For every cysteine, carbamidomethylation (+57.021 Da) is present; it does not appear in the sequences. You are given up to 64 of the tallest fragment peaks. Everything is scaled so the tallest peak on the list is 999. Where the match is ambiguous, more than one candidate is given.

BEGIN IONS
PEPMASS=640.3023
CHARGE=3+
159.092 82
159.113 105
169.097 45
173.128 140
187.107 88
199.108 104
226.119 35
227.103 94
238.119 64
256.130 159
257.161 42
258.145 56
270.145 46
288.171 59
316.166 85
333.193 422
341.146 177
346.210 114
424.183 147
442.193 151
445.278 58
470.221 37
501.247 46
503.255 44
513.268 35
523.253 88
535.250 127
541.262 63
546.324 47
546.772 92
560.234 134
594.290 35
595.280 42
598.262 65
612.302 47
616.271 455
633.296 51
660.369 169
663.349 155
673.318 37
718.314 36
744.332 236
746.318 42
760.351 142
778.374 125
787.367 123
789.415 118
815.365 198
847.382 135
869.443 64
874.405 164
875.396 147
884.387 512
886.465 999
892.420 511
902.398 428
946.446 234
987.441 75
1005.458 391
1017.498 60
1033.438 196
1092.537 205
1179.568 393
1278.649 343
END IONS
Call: ERNTDQASMPENTVAQK, probability 0.99
Molecular formula: C76H127N25O31S; Error: +0.0 ppm; Backbone bonds with an ion: 12 of 16; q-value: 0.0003; Measured neutral mass: 1917.885 Da
Assigned peaks: 257.161 is y2-H2O | 258.145 is y2-NH3 | 341.146 is int PEN | 346.210 is y3 | 442.193 is int PENT | 445.278 is y4 | 501.247 is b4 | 541.262 is int PENTV | 546.324 is y5 | 598.262 is b5-H2O | 612.302 is int PENTVA | 616.271 is b5 | 660.369 is y6 | 744.332 is b6 | 760.351 is y14^2+ | 787.367 is a7 | 789.415 is y7 | 815.365 is b7 | 869.443 is y8-NH3 | 874.405 is a8 | 884.387 is b8-H2O | 886.465 is y8 | 902.398 is b8 | 1017.498 is y9 | 1033.438 is b9

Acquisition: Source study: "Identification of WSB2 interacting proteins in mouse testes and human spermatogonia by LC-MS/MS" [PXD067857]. Species listed for the study: Homo sapiens and Mus musculus. The sample: material: testis lysate; treatment: anti-WSB2 pull-down. The digesting enzyme was trypsin. Spectrometer: Orbitrap Fusion Lumos. Note that fragments of known charge are reported as if singly charged.